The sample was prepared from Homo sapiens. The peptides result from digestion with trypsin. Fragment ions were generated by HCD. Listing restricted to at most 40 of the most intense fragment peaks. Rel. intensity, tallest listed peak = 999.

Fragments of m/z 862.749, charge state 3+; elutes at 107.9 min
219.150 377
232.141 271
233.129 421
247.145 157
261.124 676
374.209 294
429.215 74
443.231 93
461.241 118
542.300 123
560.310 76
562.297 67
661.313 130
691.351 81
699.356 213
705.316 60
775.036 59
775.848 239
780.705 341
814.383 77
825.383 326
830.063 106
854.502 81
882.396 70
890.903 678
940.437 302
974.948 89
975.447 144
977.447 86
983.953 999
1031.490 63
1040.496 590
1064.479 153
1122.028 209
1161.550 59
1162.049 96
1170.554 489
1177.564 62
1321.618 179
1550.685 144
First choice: VFPYISVMVNN[Deamidated]GSLSYDHSKDGR
Est. probability: 95%
Modifications: deamidation on N11
Chemical formula: C114H172N30O37S
Intensity explained: 93%
Backbone bonds with an ion: 16 of 22
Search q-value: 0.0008
From protein: Vesicular integral-membrane protein VIP36 (LMAN2, Q12907)
Location: 173-195
Organism: Homo sapiens
Precursor neutral mass: 2585.225 Da
Order not fixed by the main ion series: V1-F2, N10-N11, G12-S13, S19-D21, G22-R23
Peak identities:
219.150 377 a2
232.141 271 y2
233.129 421 internal PY-CO
247.145 157 b2
261.124 676 internal PY
374.209 294 internal PYI
429.215 74 unassigned
443.231 93 unassigned
461.241 118 internal PYIS
542.300 123 unassigned
560.310 76 internal PYISV
562.297 67 y5
661.313 130 y12++
691.351 81 internal PYISVM
699.356 213 y6
705.316 60 unassigned
775.036 59 unassigned
775.848 239 y14++
780.705 341 y21+++
814.383 77 y7
825.383 326 y15++
830.063 106 unassigned
854.502 81 unassigned
882.396 70 y16-NH3++
890.903 678 y16++
940.437 302 y17++
974.948 89 y18-H2O++
975.447 144 y18-NH3++
977.447 86 y8
983.953 999 y18++
1031.490 63 y19-H2O++
1040.496 590 y19++
1064.479 153 y9
1122.028 209 y20++
1161.550 59 y21-H2O++
1162.049 96 y21-NH3++
1170.554 489 y21++
1177.564 62 y10
1321.618 179 y12
1550.685 144 y14